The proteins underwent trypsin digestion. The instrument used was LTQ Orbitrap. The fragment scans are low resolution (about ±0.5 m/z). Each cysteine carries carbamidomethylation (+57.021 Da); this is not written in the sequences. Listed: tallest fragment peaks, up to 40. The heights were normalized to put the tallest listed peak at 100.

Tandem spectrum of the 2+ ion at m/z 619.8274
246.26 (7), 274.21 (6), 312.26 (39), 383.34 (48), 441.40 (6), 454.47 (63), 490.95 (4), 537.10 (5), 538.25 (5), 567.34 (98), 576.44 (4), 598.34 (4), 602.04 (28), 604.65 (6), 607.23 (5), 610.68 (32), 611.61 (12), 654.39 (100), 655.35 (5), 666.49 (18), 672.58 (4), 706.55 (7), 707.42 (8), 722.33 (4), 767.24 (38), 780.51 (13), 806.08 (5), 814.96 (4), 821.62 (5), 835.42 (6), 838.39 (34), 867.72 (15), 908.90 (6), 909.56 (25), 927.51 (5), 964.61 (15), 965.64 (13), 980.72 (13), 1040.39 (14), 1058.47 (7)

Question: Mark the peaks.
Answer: 312.26 = y(2) +MR[Label:13C(6)], 383.34 = y(3) +A, 454.47 = y(4) +A, 567.34 = y(5) +L, 666.49 = y(6) +V, 780.51 = y(7) +N, 867.72 = y(8) +S, 980.72 = y(9) +L, 490.95 = y(9)^2, 672.58 = b(6), 927.51 = b(9) +LAA, 1058.47 = b(10) +M, 441.40 = b(4)-H2O, 654.39 = b(6)-H2O, 838.39 = b(8)-H2O, 909.56 = b(9)-H2O, 1040.39 = b(10)-H2O, 610.68 = precursor-H2O^2

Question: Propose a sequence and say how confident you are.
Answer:
1. EELSNVLAAMR[Label:13C(6)] (prob. 99%)

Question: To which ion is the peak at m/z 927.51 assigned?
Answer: It is b(9) at m/z 927.51: the first 9 residues (EELSNVLAA), charge 1+.

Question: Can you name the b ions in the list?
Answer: b6, b9 and b10.